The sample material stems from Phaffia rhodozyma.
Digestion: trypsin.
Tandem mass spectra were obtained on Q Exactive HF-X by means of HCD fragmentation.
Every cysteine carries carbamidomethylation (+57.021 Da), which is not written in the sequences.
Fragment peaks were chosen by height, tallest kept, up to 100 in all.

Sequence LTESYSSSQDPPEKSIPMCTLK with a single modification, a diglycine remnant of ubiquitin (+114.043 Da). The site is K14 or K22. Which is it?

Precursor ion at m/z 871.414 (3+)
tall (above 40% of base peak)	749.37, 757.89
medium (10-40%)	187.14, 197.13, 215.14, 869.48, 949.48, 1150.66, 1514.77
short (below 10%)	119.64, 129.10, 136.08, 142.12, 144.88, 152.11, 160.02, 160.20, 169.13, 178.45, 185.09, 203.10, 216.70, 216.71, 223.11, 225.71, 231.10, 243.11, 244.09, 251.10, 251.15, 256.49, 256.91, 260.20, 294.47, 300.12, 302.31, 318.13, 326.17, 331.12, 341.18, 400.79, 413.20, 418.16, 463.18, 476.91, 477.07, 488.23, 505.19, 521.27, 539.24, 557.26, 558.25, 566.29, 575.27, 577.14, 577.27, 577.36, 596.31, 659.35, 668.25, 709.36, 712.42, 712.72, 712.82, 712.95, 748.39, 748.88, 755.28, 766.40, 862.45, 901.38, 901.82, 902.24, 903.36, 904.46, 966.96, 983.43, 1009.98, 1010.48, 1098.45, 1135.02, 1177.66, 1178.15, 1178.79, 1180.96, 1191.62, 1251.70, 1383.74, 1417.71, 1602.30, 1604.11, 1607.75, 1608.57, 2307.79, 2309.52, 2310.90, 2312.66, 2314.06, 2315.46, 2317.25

LTESYSSSQDPPEK[GG]SIPMCTLK, modified at K14. The site that agrees with y4 at 521.27, y7 at 862.45 and y8 at 949.48 is K14 and not K22.

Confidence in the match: 99%
Fragment annotation: 260.20 y2 +LK; 521.27 y4 +CT; 749.37 y6 +PM; 862.45 y7 +I; 949.48 y8 +S; 1191.62 y9 +K[GG]; 596.31 y9^2; 1417.71 y11 +PE; 709.36 y11^2; 1514.77 y12 +P; 757.89 y12^2; 1009.98 y17^2; 1135.02 y19^2 +SY; 215.14 b2 +LT; 983.43 b9; 1098.45 b10 +D; 129.10 y1-18; 748.88 y12-18^2; 197.13 b2-18; 326.17 b3-18; 413.20 b4-18; 187.14 a2; 203.10 int TE-28; 223.11 int SY-28; 231.10 int TE; 244.09 int QD; 251.10 int SY; 300.12 int TES-18; 318.13 int TES; 331.12 int SQD; 418.16 int SSQD; 766.40 int PPEK[GG]SI; 136.08 Imm-Y; 1010.48 y17^2 iso1